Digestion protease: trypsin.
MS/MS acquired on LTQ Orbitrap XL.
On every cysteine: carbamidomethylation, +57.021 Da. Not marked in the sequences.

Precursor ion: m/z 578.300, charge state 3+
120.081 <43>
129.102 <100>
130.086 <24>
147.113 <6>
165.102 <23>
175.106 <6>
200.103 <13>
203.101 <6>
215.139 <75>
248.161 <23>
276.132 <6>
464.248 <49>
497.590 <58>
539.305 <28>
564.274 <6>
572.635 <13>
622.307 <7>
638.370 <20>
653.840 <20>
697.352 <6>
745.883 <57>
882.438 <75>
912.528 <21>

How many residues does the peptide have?
15 residues in total.

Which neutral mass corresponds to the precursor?
1731.878 Da, found by subtracting 1.00728 from the m/z and multiplying the difference by 3.

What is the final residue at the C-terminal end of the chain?
That is lysine (K).

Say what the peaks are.
129.102	y1-H2O
130.086	y1-NH3
147.113	y1
215.139	a2
248.161	y2
464.248	y8²⁺
497.590	y13³⁺
564.274	b5
653.840	y11²⁺
697.352	y12²⁺
745.883	y13²⁺

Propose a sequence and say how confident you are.
ELPSHLEPRPEAETK
How sure: firm, 99%